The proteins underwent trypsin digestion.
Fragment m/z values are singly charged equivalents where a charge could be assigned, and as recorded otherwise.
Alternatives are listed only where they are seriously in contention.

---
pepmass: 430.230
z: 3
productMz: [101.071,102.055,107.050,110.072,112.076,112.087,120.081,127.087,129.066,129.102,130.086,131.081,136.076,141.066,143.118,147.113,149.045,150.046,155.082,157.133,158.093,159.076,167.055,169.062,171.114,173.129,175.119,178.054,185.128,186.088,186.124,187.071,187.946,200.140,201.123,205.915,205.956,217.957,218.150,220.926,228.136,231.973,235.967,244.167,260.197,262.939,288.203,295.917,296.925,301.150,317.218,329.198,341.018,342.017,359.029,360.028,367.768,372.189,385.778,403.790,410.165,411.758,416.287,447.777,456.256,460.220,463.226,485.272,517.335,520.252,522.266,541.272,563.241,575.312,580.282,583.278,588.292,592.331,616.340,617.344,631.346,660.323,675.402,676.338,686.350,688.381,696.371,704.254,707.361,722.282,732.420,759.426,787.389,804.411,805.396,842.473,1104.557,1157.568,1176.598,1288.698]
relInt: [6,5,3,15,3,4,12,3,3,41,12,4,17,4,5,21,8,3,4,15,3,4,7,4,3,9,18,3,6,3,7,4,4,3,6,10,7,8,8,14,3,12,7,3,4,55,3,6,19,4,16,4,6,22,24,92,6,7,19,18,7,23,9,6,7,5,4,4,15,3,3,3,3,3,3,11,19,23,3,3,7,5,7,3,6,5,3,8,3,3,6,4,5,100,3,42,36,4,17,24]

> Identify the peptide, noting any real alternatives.
LAGKDPDFNRR (0.99)

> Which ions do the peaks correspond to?
y6 (804.411); y9 (1104.557); y4 (592.331); y1 (175.119); a2 (157.133); F immonium (120.081); int(AGKD) (372.189); b2 (185.128); y6-NH3 (787.389); y7^2+ (460.220); R-NH3 immonium (112.087); int(GKD) (301.150); b5 (485.272); y5 (707.361); y1-NH3 (158.093)

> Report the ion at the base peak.
The ion y6 accounts for m/z 804.411: the last 6 residues (PDFNRR), charge 1+.

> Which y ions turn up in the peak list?
y1, y4, y5, y6, y7 and y9.